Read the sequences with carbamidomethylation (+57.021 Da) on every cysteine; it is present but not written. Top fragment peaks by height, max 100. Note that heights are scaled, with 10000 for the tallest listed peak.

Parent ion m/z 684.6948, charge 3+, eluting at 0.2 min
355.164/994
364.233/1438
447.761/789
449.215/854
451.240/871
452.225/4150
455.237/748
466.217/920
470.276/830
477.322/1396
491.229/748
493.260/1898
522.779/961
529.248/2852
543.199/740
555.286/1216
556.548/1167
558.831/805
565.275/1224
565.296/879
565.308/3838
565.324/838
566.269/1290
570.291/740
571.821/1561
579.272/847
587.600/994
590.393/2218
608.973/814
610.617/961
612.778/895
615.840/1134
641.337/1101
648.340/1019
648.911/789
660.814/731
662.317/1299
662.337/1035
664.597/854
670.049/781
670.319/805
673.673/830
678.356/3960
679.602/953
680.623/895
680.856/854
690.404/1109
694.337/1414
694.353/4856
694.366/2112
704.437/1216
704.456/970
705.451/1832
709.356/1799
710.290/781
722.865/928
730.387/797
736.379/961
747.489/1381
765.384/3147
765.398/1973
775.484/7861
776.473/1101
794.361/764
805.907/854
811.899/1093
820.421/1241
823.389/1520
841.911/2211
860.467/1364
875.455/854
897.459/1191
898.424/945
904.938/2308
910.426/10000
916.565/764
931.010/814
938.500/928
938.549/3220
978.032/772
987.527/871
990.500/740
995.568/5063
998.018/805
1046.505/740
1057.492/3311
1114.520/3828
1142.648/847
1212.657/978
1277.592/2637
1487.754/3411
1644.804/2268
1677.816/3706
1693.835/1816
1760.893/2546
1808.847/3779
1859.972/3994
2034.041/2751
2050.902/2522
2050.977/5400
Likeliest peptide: IHLLIGGAYGFSEEIYNR
Est. probability: 0.99
Modifications: none | Chemical formula: C95H142N24O27 | Share of listed intensity explained: 38% | Backbone bonds with an ion: 12 of 17 | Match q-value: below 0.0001 | Neutral mass: 2051.063 Da | Order not shown by the fragments: I1-L3, Y16-R18
Peak assignments: b3+ = 364.233 | y3+ = 452.225 | b4+ = 477.322 | y8++ = 529.248 | y4+ = 565.308 | b11++ = 571.821 | b5+ = 590.393 | y5+ = 694.353 | b7+ = 704.437 | a8+ = 747.489 | b8+ = 775.484 | y6+ = 823.389 | y7+ = 910.426 | b9+ = 938.549 | b10+ = 995.568 | y8+ = 1057.492 | y9+ = 1114.520 | b11+ = 1142.648 | y10+ = 1277.592 | b14+ = 1487.754

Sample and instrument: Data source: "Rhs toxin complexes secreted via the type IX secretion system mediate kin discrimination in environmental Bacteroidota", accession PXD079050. The sample material stems from Chryseobacterium nematophagum. Recorded for this sample: material: culture supernatant (secreted proteins); time: overnight culture; extract: TCA precipitation. Cleaved with trypsin. Tandem mass spectra were obtained on timsTOF HT.